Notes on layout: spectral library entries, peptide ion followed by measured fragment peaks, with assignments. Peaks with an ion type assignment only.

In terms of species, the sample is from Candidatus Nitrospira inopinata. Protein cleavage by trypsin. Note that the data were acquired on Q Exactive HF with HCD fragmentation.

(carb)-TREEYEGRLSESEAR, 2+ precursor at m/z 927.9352
- 157.109	1 [y1-H2O+]
- 175.119	7 [y1+]
- 246.157	11 [y2+]
- 301.162	1 [b2+]
- 413.179	1 [b3-NH3+]
- 430.205	1 [b3+]
- 462.232	5 [y4+]
- 542.222	1 [b4-NH3+]
- 559.248	1 [b4+]
- 678.306	1 [y6+]
- 768.853	1 [y13-H2O++]
- 791.391	2 [y7+]
- 832.365	3 [b14-NH3++]
- 834.323	2 [b6-NH3+]
- 840.879	2 [b14++]
- 851.358	2 [b6+]
- 855.908	1 [y14++]
- 918.928	13 [prec-H2O++]
- 919.421	100 [prec-NH3++]
- 987.487	2 [y9-NH3+]
- 1004.514	6 [y9+]
- 1296.620	1 [y11+]
- 1425.666	1 [y12+]
- 1592.688	2 [b13-NH3+]
Confidence: 0.90

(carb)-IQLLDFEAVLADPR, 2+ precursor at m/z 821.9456
- 120.081	4 [immonium F]
- 129.103	8 [a1+]
- 157.097	8 [b1+]
- 175.119	9 [y1+]
- 214.156	2 [internal-QL-CO]
- 229.119	2 [internal-LD]
- 242.150	9 [internal-QL]
- 254.162	1 [y2-H2O+]
- 255.145	3 [y2-NH3+]
- 257.161	2 [a2+]
- 268.130	2 [b2-NH3+]
- 272.172	100 [y2+]
- 285.156	38 [b2+]
- 342.203	2 [internal-LLD]
- 355.234	2 [internal-QLL]
- 370.245	2 [a3+]
- 387.198	2 [y3+]
- 398.240	25 [b3+]
- 458.237	2 [y4+]
- 470.263	3 [internal-QLLD]
- 511.326	9 [b4+]
- 571.321	5 [y5+]
- 626.353	4 [b5+]
- 670.391	3 [y6+]
- 741.426	6 [y7+]
- 773.420	1 [b6+]
- 870.469	5 [y8+]
- 902.463	2 [b7+]
- 1017.538	7 [y9+]
- 1132.566	13 [y10+]
- 1245.649	7 [y11+]
- 1358.730	3 [y12+]
Confidence: 0.90

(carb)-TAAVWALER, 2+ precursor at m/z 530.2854
- 74.061	19 [immonium T]
- 84.045	4 [immonium E-H2O]
- 86.097	49 [immonium L/I]
- 102.056	3 [immonium E]
- 112.088	3 [immonium R-NH3]
- 115.087	4 [internal-AA-CO]
- 143.082	4 [internal-AA]
- 143.118	8 [internal-AV-CO]
- 145.061	11 [b1+]
- 157.134	5 [internal-AL-CO]
- 158.093	5 [y1-NH3+]
- 159.092	5 [immonium W]
- 171.113	4 [internal-AV]
- 175.119	49 [y1+]
- 185.129	4 [internal-AL]
- 198.088	73 [b2-H2O+]
- 216.098	41 [b2+]
- 242.150	3 [internal-AAV]
- 243.134	6 [internal-LE]
- 258.124	5 [internal-WA]
- 259.141	10 [a3+]
- 269.125	5 [b3-H2O+]
- 286.156	4 [internal-VW]
- 287.136	87 [b3+]
- 304.163	8 [y2+]
- 329.172	5 [y5-NH3++]
- 357.192	4 [internal-AVW]
- 386.204	12 [b4+]
- 400.220	4 [y3-NH3+]
- 417.246	12 [y3+]
- 488.283	37 [y4+]
- 657.339	6 [y5-NH3+]
- 674.363	100 [y5+]
- 773.432	42 [y6+]
- 844.469	27 [y7+]
- 915.506	17 [y8+]
Confidence: 0.90